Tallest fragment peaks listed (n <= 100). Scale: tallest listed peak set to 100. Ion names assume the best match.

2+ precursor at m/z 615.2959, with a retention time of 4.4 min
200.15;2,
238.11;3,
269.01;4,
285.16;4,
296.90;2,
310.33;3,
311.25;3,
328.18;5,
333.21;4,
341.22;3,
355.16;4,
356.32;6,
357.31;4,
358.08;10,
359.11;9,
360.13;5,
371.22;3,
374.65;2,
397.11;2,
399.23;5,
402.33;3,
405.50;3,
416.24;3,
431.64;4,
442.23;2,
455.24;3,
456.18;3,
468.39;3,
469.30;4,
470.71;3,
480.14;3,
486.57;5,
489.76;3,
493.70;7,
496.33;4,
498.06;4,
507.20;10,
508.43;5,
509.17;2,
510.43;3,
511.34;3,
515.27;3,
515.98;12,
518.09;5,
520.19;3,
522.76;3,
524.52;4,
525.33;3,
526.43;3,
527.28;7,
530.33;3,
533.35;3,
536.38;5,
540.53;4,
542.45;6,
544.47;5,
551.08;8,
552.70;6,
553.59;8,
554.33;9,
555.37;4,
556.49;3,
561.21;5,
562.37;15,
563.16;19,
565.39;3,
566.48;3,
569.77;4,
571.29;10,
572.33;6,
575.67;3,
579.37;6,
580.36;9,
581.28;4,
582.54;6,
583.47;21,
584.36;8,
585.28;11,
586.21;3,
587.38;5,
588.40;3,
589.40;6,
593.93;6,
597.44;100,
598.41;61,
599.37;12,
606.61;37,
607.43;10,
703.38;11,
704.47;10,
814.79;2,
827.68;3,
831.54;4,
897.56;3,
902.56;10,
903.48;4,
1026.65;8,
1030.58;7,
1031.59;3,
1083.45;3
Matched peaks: y3 333.21 | y6 589.40 | y8 703.38 | y9 831.54 | y10 902.56 | y11 1030.58 | y11^2+ 515.98 | b2 200.15 | b3 328.18 | b4 399.23 | b5 527.28 | b6 584.36 | b10 897.56 | b11 1026.65 | b12 1083.45 | precursor-H2O^2+ 606.61 | y10 iso1 903.48 | y11 iso1 1031.59
Likeliest peptide: AQQAQGGANAEGK [almost certain, 99%]
PTMs: none
Chemical formula: C48H80N18O20
Monoisotopic mass: 1228.5796 Da
Mass error: -1.9 ppm
Intensity explained: 20%
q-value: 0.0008
Source protein: Chaperone protein DnaK (dnaK, P17820)
Position in protein: 579-591
Measured neutral mass: 1228.577 Da
Residues the ladder does not order: A1-Q2, A8-A10

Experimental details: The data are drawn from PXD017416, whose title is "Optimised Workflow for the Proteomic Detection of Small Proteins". Species sampled: Bacillus subtilis subsp. subtilis str. 168. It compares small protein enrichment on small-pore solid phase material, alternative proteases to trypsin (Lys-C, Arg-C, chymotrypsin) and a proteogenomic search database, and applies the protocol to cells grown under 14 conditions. Conditions of this sample: strain: 168 trp+; material: cells (intracellular proteins); extract: Lys-C digest; method: LTQ Orbitrap Elite, CID. Digestion was done with trypsin. Note that fragmentation was by CID. The fragment scans are low resolution (about ±0.5 m/z).